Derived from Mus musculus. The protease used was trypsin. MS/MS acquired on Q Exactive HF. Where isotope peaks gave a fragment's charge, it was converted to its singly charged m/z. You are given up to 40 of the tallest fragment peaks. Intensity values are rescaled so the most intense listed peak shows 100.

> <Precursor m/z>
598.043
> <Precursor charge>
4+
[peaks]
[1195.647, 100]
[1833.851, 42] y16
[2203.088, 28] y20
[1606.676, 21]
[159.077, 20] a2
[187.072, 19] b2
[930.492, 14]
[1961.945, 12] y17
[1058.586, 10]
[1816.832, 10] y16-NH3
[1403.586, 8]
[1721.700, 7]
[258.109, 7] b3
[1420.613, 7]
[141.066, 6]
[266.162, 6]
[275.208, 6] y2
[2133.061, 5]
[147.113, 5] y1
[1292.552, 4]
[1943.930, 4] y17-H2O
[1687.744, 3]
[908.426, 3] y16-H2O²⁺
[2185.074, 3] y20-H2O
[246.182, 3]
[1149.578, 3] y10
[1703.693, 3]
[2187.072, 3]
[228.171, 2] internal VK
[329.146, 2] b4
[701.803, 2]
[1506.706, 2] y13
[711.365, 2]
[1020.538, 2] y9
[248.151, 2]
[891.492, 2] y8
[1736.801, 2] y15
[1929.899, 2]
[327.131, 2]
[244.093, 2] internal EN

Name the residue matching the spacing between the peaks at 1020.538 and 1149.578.
With a residue mass of 129.043, glutamate (E) matches the gap of 129.040.

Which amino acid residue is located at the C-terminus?
K (lysine).

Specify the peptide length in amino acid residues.
The peptide has 22 residues.

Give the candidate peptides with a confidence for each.
DAAAVKPTENNEEESASKQDKK
Confidence: 99%
Not ruled out: nothing close

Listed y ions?
y1, y2, y8, y9, y10, y13, y15, y16, y17 and y20.

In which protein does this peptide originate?
Eukaryotic translation initiation factor 5B (Eif5b, Q05D44), residues 77 to 98.

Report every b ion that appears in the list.
b2, b3 and b4.

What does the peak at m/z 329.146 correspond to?
At m/z 329.146 the ion is b4, which denotes the first 4 residues (DAAA), charge 1+.